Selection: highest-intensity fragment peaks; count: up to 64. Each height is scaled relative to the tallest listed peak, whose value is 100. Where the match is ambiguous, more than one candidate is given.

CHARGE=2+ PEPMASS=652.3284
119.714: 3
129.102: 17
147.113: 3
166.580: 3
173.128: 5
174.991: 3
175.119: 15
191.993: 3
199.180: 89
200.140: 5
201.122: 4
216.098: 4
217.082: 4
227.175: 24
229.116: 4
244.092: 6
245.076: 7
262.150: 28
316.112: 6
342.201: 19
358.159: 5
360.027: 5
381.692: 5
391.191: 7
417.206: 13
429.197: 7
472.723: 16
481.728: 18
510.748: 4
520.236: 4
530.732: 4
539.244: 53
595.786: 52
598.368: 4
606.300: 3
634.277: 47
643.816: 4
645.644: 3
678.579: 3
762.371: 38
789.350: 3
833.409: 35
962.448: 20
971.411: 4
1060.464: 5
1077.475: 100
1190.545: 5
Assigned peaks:
y1: 175.119
a2: 199.180
int AK: 200.140
int ID-CO: 201.122
int NE-CO: 216.098
int ES: 217.082
b2: 227.175
int ID: 229.116
int NE: 244.092
int DE: 245.076
y2: 262.150
int DEA: 316.112
b3: 342.201
int IDE: 358.159
y6(2+): 381.692
y3: 391.191
y7(2+): 417.206
int IDEA: 429.197
y8-H2O(2+): 472.723
y8(2+): 481.728
y4: 520.236
y9-NH3(2+): 530.732
y9(2+): 539.244
y10(2+): 595.786
y5: 634.277
precursor-NH3(2+): 643.816
y6: 762.371
y7: 833.409
y8: 962.448
y9-NH3: 1060.464
y9: 1077.475
y10: 1190.545
Top hit: IIDEAKNEESR
Confidence: 99%
Mods: none
Elemental formula: C53H90N16O22
Precursor mass error: +0.5 ppm
Bond coverage: 10 of 10
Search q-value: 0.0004
Species: Dictyostelium discoideum
Measured neutral mass: 1302.642 Da
Order not shown by the fragments: none

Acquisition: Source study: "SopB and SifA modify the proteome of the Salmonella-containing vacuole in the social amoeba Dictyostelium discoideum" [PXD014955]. Species listed for the study: Dictyostelium discoideum and Salmonella enterica subsp. enterica serovar Typhimurium str. 14028S. Sample conditions: fraction: gel slice 3. Enzymatic digestion was performed using trypsin. The instrument was Q Exactive, and the fragmentation method was HCD.